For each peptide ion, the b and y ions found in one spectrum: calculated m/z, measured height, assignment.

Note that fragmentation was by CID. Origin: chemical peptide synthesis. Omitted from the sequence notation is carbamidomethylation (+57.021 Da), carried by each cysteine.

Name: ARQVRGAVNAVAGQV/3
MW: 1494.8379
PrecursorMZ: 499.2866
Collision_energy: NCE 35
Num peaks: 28
228.140 1 b_4 2+
228.146 1 b_2
246.145 1 y_2
303.166 3 y_3
306.190 1 b_5 2+
356.204 1 b_3
370.220 1 b_7 2+
374.203 6 y_4
419.754 1 b_8 2+
455.272 1 b_4
473.272 1 y_5
476.775 3 b_9 2+
512.294 6 b_10 2+
521.294 1 y_11 2+
544.309 1 y_6
561.828 38 b_11 2+
597.347 64 b_12 2+
611.374 1 b_5
625.857 9 b_13 2+
634.857 1 y_13 2+
658.352 1 y_7
668.395 1 b_6
689.887 100 b_14 2+
739.432 1 b_7
757.420 1 y_8
828.457 1 y_9
838.501 1 b_8
885.479 1 y_10

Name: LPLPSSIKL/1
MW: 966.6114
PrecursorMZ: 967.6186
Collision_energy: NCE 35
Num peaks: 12
324.228 1 b_3
373.281 1 y_3
421.281 1 b_4
460.313 3 y_4
508.313 3 b_5
547.345 2 y_5
595.345 17 b_6
644.398 100 y_6
708.429 45 b_7
757.482 17 y_7
836.524 78 b_8
854.535 27 y_8

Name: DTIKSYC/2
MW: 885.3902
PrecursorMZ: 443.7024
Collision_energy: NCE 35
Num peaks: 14
179.048 24 y_1
217.082 39 b_2
330.166 11 b_3
335.665 4 y_5 2+
342.112 4 y_2
354.682 1 b_6 2+
386.189 3 y_6 2+
429.144 8 y_3
458.261 2 b_4
545.293 3 b_5
557.239 70 y_4
670.323 100 y_5
708.356 28 b_6
771.371 1 y_6